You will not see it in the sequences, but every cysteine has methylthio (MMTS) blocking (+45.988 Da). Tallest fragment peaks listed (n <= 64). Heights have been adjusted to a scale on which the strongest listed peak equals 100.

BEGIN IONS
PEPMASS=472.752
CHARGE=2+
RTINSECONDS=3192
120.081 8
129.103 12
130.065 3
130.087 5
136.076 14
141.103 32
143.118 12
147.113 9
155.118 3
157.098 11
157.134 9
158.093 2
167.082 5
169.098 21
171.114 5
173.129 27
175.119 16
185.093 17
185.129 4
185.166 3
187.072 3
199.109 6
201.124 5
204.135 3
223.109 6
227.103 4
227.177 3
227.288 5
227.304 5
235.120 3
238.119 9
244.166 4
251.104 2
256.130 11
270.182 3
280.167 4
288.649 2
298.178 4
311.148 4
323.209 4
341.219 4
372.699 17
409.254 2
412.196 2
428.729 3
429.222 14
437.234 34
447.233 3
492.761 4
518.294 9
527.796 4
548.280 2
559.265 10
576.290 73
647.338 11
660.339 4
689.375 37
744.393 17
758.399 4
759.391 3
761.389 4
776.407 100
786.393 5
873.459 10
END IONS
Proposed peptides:
  APSIFTH(+15.99)R, more likely than not
Measured neutral mass: 943.489 Da
Peaks accounted for:
776.407 y6
576.290 y4
689.375 y5
437.234 y7++
141.103 a2
173.129 SI-CO internal
169.098 b2
185.093 PS internal
175.119 y1
429.222 y3
256.130 b3
157.098 PS-CO internal
559.265 y4-NH3
873.459 y7
238.119 b3-H2O
120.081 F immonium
167.082 PS-H2O internal
201.124 SI internal
311.148 y2-NH3
280.167 PSI-H2O internal
758.399 y6-H2O
298.178 PSI internal
158.093 y1-NH3
412.196 y3-NH3
288.649 y4++

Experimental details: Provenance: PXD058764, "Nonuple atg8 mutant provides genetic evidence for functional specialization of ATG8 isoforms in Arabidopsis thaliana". The sample material stems from Arabidopsis thaliana. Sample details: strain: Col-0; material: seedlings, 7-day-old; extract: streptavidin pull-down of biotinylated proteins, on-bead trypsin digest. Proteins were digested with trypsin. Measured on Orbitrap Exploris 480 (HCD).